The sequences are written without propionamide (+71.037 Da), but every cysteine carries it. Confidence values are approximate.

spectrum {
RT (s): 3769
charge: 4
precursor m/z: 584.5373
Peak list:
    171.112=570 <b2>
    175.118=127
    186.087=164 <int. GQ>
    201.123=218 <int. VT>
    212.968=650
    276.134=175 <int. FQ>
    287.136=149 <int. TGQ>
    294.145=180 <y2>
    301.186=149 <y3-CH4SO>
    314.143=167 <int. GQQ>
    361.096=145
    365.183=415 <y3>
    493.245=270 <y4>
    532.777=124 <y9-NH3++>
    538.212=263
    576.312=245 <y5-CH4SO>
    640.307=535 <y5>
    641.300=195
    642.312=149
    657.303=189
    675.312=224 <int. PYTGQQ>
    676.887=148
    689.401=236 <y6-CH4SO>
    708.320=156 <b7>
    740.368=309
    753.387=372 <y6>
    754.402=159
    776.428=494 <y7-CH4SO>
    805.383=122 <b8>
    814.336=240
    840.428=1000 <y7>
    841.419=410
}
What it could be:
  AVTGYTDPYTGQQISLFQAM(ox)K, 0.90
PTMs: oxidation on M20; Formula: C104H159N25O34S; Theoretical neutral mass: 2334.1202 Da; Error: -0.0 ppm; Share of listed intensity explained: 67%; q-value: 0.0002

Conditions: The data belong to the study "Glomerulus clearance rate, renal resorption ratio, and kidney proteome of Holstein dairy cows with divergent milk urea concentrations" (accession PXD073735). Sample from Bos taurus. Experimental condition: strain: German Holstein; material: kidney cortex and medulla; medium: total mixed ration, 15% crude protein. Proteins were digested with trypsin. What were the spectra measured on? Q Exactive HF.